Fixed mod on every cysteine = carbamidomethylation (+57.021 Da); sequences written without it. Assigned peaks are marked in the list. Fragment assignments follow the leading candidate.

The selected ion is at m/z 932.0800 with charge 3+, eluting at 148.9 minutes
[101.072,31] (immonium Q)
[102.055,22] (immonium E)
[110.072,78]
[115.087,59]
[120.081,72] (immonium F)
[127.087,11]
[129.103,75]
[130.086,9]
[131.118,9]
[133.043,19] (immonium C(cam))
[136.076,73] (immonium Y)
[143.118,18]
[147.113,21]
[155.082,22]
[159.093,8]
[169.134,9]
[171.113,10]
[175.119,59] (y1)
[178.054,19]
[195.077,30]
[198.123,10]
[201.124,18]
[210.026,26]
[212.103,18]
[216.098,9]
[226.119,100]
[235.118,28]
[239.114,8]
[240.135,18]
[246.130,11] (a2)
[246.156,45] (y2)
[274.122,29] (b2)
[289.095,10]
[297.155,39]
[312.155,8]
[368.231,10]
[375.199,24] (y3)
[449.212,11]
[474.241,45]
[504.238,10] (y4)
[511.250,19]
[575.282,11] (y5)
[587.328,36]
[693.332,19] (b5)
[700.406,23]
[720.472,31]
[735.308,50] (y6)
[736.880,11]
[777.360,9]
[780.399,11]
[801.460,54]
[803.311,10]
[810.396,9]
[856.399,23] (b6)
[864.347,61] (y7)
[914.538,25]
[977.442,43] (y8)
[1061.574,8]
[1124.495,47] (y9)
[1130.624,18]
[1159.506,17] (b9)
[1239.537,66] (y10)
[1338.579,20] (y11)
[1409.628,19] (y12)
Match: LCQKYYSSEPQ(+0.98)AVDFLECAEEAR
Match probability: 75%
Runners-up: LCQKYYSSEPQAVDFLECAEEAR selected as M+1 [25%]
From protein: Plasminogen activator inhibitor 2 (SERPINB2, P05120) | Protein positions: 144-166

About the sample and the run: Biological source: Homo sapiens. Recorded for this sample: material: peripheral blood mononuclear cells; treatment: inflammatory stimulation; extract: cytoplasmic protein fraction; method: Q Exactive, shotgun LC-MS/MS. The protease here was trypsin. How were the ions fragmented? By HCD.